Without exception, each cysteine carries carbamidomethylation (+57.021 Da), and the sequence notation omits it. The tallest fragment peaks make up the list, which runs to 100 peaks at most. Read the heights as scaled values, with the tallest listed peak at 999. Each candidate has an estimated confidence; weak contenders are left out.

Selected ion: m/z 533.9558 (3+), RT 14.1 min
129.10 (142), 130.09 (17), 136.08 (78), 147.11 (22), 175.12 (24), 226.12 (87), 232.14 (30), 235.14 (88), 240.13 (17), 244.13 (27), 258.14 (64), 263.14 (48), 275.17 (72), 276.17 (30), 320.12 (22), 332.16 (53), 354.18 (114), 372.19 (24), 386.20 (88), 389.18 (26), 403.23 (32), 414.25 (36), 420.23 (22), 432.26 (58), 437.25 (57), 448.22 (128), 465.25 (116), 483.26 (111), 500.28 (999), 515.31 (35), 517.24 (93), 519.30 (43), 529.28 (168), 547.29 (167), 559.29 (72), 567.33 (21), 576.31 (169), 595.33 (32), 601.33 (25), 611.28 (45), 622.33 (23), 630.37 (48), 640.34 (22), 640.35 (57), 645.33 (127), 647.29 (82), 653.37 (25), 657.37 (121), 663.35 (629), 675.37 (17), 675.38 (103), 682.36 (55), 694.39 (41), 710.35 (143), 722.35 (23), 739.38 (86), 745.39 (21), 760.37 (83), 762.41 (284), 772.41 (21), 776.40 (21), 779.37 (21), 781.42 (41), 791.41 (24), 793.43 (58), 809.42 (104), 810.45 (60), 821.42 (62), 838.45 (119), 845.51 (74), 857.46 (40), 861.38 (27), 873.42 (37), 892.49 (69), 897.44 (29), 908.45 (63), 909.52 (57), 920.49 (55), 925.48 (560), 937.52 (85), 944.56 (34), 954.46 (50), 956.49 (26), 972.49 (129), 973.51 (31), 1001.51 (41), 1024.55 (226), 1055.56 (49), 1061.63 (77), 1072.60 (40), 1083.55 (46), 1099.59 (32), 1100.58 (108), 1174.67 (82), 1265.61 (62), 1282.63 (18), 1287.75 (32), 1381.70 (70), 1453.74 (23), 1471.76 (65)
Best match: KN(+0.98)GFKVYVYPQQK (firm)
PTMs: deamidation on N2; Molecular formula: C76H114N18O20; Theoretical neutral mass: 1598.8457 Da; Mass error: -0.1 ppm; Matched intensity: 63%; Bond coverage: 11 of 12; Source protein: Exostosin-1 (EXT1, Q16394); Location: 111-123; Observed mass: 1598.846 Da
What each peak is: y1-H2O = 129.10; y1-NH3 = 130.09; imm(Y) = 136.08; y1 = 147.11; b2-H2O = 226.12; int VY-CO = 235.14; b2 = 244.13; y2-NH3 = 258.14; int VY = 263.14; y2 = 275.17; int FK = 276.17; int N(+0.98)GF = 320.12; int PQQ = 354.18; y3-NH3 = 386.20; int YPQ = 389.18; y3 = 403.23; a4 = 420.23; int GFKV = 432.26; b4 = 448.22; y4-NH3 = 483.26; y4 = 500.28; int YPQQ = 517.24; b5-NH3 = 559.29; b5 = 576.31; b6-H2O = 657.37; y5 = 663.35; b6 = 675.38; y6-NH3 = 745.39; y6 = 762.41; a7 = 810.45; b7-NH3 = 821.42; b7 = 838.45; y7-NH3 = 908.45; a8 = 909.52; b8-NH3 = 920.49; y7 = 925.48; b8 = 937.52; y8 = 1024.55; b9-NH3 = 1083.55; b9 = 1100.58; b12 = 1453.74; y12 = 1471.76

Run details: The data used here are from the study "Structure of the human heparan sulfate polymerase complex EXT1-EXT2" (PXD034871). This one is from Homo sapiens. Sample conditions: strain: FreeStyle 293-F; material: purified recombinant protein complex (EXT1-EXT2); genotype: co-expression of N-terminally truncated EXT1 and EXT2 (His-tagged, secreted); extract: in-gel trypsin digest. The digestion used trypsin. Acquired on Q Exactive.